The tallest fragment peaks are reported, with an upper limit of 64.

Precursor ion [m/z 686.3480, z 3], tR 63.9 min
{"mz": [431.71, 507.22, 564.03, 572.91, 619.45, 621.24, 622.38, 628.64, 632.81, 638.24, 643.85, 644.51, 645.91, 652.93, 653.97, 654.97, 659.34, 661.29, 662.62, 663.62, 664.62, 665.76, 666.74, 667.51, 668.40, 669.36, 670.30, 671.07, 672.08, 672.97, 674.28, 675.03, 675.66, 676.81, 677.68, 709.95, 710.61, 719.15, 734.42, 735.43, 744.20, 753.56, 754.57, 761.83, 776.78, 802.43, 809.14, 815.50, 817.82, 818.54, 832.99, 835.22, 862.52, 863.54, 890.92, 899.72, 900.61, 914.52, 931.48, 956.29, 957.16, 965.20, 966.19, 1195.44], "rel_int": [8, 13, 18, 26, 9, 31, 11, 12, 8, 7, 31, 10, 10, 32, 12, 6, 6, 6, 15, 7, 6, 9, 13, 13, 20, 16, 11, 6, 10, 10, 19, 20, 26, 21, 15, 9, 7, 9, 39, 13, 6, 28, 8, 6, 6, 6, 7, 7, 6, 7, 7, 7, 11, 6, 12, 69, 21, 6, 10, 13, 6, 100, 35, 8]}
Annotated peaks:
431.71,y7²⁺
507.22,y4
564.03,y9²⁺
619.45,y10-H2O²⁺
621.24,y5
622.38,y5 isotope
628.64,y10²⁺ or b15³⁺
643.85,y15³⁺
661.29,a5
662.62,b10²⁺
709.95,b11-H2O²⁺
719.15,b11²⁺
734.42,y6
735.43,y6 isotope
753.56,y12²⁺
802.43,b6
817.82,y13²⁺
862.52,y7
863.54,y7 isotope
899.72,y14²⁺
931.48,b7
965.20,y15²⁺
1195.44,b9
Candidate: KMYEHIETYKLNGQFR, firm, 99%
Modifications: none; Calculated mass: 2056.0200 Da; Matched intensity: 48%; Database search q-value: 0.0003; Observed mass: 2056.022 Da

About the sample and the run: Taxon: Lathyrus oleraceus. Sample details: strain: k-3358 (low responsive); material: root; treatment: non-inoculated control; time: 4 weeks growth; medium: non-sterile soil. The protein sample was treated with trypsin for digestion. Fragmentation was carried out by CID, with LTQ Orbitrap as the instrument. Fragment tolerance: 0.5 m/z.